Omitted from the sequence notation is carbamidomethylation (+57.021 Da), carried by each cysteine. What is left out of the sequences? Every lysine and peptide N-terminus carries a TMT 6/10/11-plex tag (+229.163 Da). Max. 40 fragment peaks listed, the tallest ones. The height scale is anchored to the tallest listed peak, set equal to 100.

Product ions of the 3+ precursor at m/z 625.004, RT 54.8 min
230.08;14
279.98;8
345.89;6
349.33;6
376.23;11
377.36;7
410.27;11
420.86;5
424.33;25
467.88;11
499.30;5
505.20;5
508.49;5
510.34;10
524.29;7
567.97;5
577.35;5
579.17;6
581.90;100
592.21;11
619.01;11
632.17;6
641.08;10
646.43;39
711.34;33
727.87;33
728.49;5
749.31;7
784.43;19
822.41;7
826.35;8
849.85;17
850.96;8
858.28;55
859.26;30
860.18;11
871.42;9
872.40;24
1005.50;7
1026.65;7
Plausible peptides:
* KMESIDEYIMR (very strong)
Monoisotopic mass: 1871.9891 Da
Backbone bonds with an ion: 8 of 10
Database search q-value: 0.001
Protein: Nucleolar and spindle-associated protein 1 (Nusap1, Q9ERH4)
Observed mass: 1871.990 Da
Residues whose order the peaks leave open: K1-E3
Fragment annotation: {"711.34": "y5", "826.35": "y6", "1026.65": "y8", "424.33": "b3++", "467.88": "b4++", "524.29": "b5++", "581.90": "b6++", "646.43": "b7++", "727.87": "b8++", "784.43": "b9++", "849.85": "b10++", "619.01": "precursor-H2O+++"}

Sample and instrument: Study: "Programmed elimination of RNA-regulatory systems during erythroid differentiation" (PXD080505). The study covers Homo sapiens and Mus musculus. Sample conditions: material: sorted blood reticulocytes; method: TMT multiplexed, SPS-MS3 with FAIMS; fraction: BPRP fraction 07. The enzyme used for digestion was trypsin. Fragmentation technique: CID. The fragment scans are low resolution (about ±0.5 m/z).